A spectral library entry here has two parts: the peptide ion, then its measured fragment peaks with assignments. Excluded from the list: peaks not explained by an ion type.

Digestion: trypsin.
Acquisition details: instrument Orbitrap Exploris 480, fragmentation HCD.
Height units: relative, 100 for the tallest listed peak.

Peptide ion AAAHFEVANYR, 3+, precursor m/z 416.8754
110.072 32 imm H
115.087 32 a2
120.081 100 imm F
136.077 23 imm Y
175.120 88 y1
452.227 38 y3
518.258 17 y8(2+)
523.261 48 y4
605.301 46 y5-17
622.339 17 y5
627.289 28 b6
751.382 25 y6
898.444 48 y7
Confidence: 0.90

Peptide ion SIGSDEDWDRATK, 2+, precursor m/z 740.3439
129.102 15 y1-18
147.114 19 y1
173.129 100 a2
201.124 28 b2
258.144 10 b3
475.297 18 y4
611.769 12 y10(2+)
631.274 12 y11-18(2+)
640.284 73 y11(2+)
731.335 16 precursor-18(2+)
776.408 22 y6
891.431 18 y7
1020.463 13 y8
1135.493 18 y9
1222.522 11 y10
1279.560 74 y11
1333.557 11 b12
Confidence: 0.99

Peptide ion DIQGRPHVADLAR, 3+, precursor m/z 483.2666
101.072 10 imm Q
110.072 36 imm H
143.119 26 int(VA-28)
171.114 20 int(VA)
175.120 15 y1
201.124 72 a2
229.119 7 b2
359.242 16 y3
474.268 14 y4
545.307 23 y5
546.309 53 y10(2+)
601.336 7 y11-18(2+)
601.827 28 b11(2+)
610.339 100 y11(2+)
644.378 9 y6
649.344 25 b6-18
878.496 9 y8
Confidence: 0.99